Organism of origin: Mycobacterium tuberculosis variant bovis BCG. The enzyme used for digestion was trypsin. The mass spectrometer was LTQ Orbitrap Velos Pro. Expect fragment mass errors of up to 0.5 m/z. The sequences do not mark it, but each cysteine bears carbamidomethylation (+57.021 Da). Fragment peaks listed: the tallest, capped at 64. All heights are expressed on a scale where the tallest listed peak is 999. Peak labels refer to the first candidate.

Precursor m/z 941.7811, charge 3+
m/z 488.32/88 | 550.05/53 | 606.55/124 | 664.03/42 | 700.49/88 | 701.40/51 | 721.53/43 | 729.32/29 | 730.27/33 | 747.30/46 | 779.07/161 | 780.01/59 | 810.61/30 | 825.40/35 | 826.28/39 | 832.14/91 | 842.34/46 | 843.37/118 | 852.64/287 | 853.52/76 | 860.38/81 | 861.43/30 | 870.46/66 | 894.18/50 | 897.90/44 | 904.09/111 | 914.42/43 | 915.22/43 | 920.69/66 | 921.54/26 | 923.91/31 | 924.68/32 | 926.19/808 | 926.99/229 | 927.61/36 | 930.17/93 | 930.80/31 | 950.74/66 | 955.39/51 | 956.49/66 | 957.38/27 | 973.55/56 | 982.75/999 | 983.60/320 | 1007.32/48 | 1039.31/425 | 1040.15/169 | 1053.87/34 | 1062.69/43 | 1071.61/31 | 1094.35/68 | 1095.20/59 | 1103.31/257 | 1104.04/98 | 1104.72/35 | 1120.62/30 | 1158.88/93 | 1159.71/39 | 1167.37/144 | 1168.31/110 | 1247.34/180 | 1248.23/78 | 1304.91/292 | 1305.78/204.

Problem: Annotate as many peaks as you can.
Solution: 488.32 y4 | 606.55 y10^2+ | 664.03 y11^2+ | 700.49 y6 | 701.40 y6 isotope | 721.53 y12^2+ | 729.32 b6-18 | 747.30 b6 | 779.07 y13^2+ | 832.14 y20^3+ | 842.34 b7-18 | 843.37 b7-17 or y14-18^2+ | 852.64 y14^2+ | 860.38 b7 | 861.43 b7 isotope | 904.09 y22^3+ | 926.19 y15^2+ | 956.49 b8-17 | 957.38 b8-17 isotope | 982.75 y16^2+ | 1039.31 y17^2+ | 1062.69 b17^2+ | 1103.31 y18^2+ | 1120.62 b9 | 1167.37 y19^2+ | 1247.34 y20^2+ | 1304.91 y21^2+

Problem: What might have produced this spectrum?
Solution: NTDCQQILFM(ox)DDDIRLEPDSILR
Confidence in the match: 99%
Also possible: n/a

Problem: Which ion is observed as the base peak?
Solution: The peak at m/z 982.75 is y16^2+: the last 16 residues (LFMDDDIRLEPDSILR), charge 2+.